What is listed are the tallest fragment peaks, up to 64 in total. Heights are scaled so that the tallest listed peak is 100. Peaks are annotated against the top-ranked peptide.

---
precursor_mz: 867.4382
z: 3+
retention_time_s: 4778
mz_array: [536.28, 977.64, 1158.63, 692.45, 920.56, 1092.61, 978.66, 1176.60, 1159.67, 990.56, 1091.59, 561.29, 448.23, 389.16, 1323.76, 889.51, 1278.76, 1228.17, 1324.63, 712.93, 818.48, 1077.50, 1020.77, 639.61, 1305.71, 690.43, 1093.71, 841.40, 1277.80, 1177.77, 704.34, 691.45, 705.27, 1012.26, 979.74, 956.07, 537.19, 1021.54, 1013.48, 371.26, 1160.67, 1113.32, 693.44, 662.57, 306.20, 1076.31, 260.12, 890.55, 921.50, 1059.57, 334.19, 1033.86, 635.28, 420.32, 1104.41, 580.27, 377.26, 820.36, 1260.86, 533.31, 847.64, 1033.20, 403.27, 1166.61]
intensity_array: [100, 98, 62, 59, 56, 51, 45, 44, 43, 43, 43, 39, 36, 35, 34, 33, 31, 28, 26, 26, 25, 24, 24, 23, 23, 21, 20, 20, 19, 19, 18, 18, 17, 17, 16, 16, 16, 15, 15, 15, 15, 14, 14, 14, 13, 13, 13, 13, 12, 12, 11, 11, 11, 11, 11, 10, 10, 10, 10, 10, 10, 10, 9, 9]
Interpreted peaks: 260.12 y(2)+ +IK | 389.16 y(3)+ +E | 536.28 y(4)+ +F | 635.28 y(5)+ +V | 692.45 y(6)+ +G | 920.56 y(8)+ +PM | 977.64 y(9)+ +G | 1091.59 y(10)+ +N | 1277.80 y(11)+ +W | 639.61 y(11)++ | 712.93 y(12)++ +F | 956.07 y(17)++ | 1020.77 y(18)++ +E | 306.20 b(3)+ +AYA | 377.26 b(4)+ +A | 448.23 b(5)+ +A | 561.29 b(6)+ +I | 690.43 b(7)+ +E | 818.48 b(8)+ +Q | 990.56 b(10)+ +AT | 1176.60 b(12)+ +SV | 1323.76 b(13)+ +F | 662.57 b(13)++ | 841.40 b(16)++ +WNG | 1033.20 b(20)++ | 371.26 y(3)-H2O+ | 847.64 y(15)-H2O++ | 1059.57 b(11)-H2O+ | 1158.63 b(12)-H2O+ | 1305.71 b(13)-H2O+ | 533.31 a(6)+ | 889.51 b(9)+ or b(17)++ | 1077.50 b(11)+ or y(19)++ | 537.19 y(4)+ isotope | 693.44 y(6)+ isotope | 921.50 y(8)+ isotope | 978.66 y(9)+ isotope | 1159.67 b(12)-H2O+ isotope | 1177.77 b(12)+ isotope | 1324.63 b(13)+ isotope
Possible identities:
1. AYAAAIEQATSVFWNGPMGVFEIK	secure, 99%
Modified residues: none
Formula: C121H178N28O34S
Theoretical neutral mass: 2599.2781 Da
Precursor error: +5.6 ppm
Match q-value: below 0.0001
Source protein: Phosphoglycerate kinase (pgk, U1F9C7)
Location: 309-332
Order taken from the database: A1-A3, A9-T10, S11-V12, P17-M18, I23-K24

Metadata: Sampled organism(s): Cutibacterium granulosum DSM 20700. enzyme=trypsin. The spectra come from Orbitrap Fusion Lumos, and fragmentation was by CID. Fragment m/z values are accurate only to about 0.5.